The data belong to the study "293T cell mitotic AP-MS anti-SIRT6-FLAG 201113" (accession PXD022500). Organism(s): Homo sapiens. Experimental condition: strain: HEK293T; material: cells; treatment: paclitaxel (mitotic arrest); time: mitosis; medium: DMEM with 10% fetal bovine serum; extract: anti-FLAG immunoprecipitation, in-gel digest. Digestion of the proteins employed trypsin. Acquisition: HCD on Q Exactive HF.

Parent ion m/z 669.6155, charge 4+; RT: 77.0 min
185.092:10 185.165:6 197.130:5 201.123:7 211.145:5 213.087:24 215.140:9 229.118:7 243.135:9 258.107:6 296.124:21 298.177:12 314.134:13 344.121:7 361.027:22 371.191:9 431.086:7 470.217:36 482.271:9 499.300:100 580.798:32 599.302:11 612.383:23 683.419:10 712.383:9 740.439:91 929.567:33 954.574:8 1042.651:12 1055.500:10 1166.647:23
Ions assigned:
185.092  int(PD-CO)
201.123  int(LD-CO)
211.145  int(LP)
213.087  int(PD)
215.140  a2+
229.118  int(LD)
243.135  b2+
258.107  int(EQ)
296.124  int(PDT-H2O)
298.177  y5-NH3++
314.134  int(PDT)
344.121  int(GGND)
371.191  b3+
482.271  y4-NH3+
499.300  y4+
599.302  b5+
612.383  y5+
683.419  y6+
712.383  b6+
740.439  y7+
954.574  y9+
1055.500  b10+
1166.647  y11+
Candidate: LEQLDLGGNDLEVLPDTLGALPNLR [90%]
Modified residues: none
Error: +5.7 ppm
Cleavages seen: 11 of 24
Protein match: Protein scribble homolog (SCRIB, Q14160)
Position in protein: 176-200